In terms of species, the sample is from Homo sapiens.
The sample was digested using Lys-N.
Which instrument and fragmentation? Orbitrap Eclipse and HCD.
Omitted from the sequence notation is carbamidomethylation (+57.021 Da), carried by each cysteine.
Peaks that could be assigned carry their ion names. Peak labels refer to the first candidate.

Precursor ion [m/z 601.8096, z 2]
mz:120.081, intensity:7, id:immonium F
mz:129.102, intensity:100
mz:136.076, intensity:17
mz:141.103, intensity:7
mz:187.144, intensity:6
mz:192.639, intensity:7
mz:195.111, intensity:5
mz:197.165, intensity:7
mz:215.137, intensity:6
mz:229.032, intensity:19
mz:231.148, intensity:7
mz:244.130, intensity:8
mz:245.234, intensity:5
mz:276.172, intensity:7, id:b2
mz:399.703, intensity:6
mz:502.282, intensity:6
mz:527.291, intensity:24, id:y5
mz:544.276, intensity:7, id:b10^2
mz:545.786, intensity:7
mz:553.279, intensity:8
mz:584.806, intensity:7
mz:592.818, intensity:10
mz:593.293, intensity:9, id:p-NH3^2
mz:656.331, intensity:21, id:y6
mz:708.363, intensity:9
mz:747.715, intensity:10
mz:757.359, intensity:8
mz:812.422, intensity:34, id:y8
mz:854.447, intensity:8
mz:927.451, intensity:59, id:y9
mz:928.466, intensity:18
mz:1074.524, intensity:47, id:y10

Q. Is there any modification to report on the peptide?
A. Nope.

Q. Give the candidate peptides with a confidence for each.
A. KFDGVEGPRTP
Match confidence: 0.99

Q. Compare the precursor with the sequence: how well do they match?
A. That is an error of -3.7 ppm, since the calculated m/z is 601.8118.

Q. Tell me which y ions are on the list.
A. y5, y6, y8, y9 and y10.

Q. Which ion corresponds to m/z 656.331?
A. m/z 656.331 is due to y6, that is, the last 6 residues (EGPRTP), charge 1+.